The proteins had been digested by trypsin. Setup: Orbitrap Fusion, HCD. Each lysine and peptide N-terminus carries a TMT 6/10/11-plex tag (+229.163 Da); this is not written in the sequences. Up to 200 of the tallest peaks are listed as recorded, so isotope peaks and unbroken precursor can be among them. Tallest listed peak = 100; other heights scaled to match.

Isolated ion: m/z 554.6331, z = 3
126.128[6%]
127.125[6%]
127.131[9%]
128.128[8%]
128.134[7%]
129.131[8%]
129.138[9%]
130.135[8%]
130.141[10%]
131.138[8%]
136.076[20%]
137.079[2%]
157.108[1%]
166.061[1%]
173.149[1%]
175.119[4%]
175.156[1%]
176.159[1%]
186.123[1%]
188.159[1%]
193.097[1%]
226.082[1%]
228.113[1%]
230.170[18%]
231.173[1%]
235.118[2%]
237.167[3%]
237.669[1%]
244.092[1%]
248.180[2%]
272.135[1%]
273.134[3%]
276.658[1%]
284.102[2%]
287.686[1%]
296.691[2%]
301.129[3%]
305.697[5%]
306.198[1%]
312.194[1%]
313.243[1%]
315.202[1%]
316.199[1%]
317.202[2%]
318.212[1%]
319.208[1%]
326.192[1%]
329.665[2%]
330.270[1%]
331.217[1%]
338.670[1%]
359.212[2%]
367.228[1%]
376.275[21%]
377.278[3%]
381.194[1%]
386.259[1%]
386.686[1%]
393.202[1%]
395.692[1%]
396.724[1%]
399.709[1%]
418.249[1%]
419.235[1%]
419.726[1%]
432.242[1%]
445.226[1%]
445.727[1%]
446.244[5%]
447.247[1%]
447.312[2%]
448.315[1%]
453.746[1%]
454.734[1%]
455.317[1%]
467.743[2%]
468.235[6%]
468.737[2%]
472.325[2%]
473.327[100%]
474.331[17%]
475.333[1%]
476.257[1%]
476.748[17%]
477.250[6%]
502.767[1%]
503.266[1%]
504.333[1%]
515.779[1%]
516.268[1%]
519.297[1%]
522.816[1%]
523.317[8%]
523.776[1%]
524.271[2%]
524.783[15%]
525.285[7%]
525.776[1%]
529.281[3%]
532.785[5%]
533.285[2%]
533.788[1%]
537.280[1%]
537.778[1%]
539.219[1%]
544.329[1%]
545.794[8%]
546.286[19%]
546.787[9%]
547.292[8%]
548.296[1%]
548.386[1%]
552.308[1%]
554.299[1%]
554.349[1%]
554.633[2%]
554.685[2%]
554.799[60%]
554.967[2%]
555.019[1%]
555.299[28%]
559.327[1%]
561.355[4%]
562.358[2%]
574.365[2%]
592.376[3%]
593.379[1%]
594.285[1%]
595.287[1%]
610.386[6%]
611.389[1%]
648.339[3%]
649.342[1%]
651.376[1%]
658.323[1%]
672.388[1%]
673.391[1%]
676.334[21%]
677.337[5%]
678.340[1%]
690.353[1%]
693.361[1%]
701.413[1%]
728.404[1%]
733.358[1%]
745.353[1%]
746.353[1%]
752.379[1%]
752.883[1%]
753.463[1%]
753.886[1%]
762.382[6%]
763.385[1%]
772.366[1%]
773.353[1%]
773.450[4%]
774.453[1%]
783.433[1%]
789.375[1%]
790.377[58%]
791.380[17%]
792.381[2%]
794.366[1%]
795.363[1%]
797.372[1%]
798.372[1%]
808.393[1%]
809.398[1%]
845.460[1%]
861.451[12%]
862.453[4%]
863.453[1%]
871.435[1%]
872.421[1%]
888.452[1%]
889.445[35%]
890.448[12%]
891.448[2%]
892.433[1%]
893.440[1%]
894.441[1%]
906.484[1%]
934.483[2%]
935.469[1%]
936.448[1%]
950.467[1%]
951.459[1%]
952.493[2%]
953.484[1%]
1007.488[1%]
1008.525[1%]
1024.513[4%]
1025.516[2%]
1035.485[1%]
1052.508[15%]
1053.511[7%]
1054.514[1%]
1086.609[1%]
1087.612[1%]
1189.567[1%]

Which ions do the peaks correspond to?
376.275 [y1], 473.327 [y2], 237.167 [y2++], 610.386 [y3], 305.697 [y3++], 773.450 [y4], 317.202 [b1], 446.244 [b2], 676.334 [b4], 790.377 [b5], 889.445 [b6], 1052.508 [b7], 1189.567 [b8], 595.287 [b8++], 455.317 [y2-H2O], 592.376 [y3-H2O], 529.281 [b3-H2O], 658.323 [b4-H2O], 772.366 [b5-H2O], 773.353 [b5-NH3], 871.435 [b6-H2O], 872.421 [b6-NH3], 1035.485 [b7-NH3], 418.249 [a2], 519.297 [a3], 648.339 [a4], 762.382 [a5], 861.451 [a6], 1024.513 [a7], 554.633 [prec+++], 226.082 [int. EN-H2O], 235.118 [int. HP], 244.092 [int. EN], 273.134 [int. YH-CO], 301.129 [int. YH], 136.076 [imm(Y)], 230.170 [whole tag], 126.128 [reporter ion], 127.125 [reporter ion], 127.131 [reporter ion], 128.128 [reporter ion], 128.134 [reporter ion], 129.131 [reporter ion], 129.138 [reporter ion], 130.135 [reporter ion], 130.141 [reporter ion], 131.138 [reporter ion], 137.079 [imm(Y) 13C], 231.173 [whole tag 13C], 237.669 [y2++ 13C], 306.198 [y3++ 13C], 377.278 [y1 13C], 447.247 [b2 13C], 474.331 [y2 13C], 475.333 [y2 13C2], 554.967 [prec+++ 13C], 593.379 [y3-H2O 13C], 611.389 [y3 13C], 649.342 [a4 13C], 677.337 [b4 13C], 678.340 [b4 13C2], 763.385 [a5 13C], 774.453 [y4 13C], 791.380 [b5 13C], 792.381 [b5 13C2], 862.453 [a6 13C], 863.453 [a6 13C2], 890.448 [b6 13C], 891.448 [b6 13C2], 1025.516 [a7 13C], 1053.511 [b7 13C], 1054.514 [b7 13C2]

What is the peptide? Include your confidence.
- SETENVYHPK	very high, 99%

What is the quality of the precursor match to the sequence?
The m/z should be 554.6348 in theory, so the error is -3.1 ppm.

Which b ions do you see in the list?
b1, b2, b4, b5, b6, b7 and b8.

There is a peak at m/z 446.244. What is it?
That's b2 at m/z 446.244, in other words the first 2 residues (SE), charge 1+.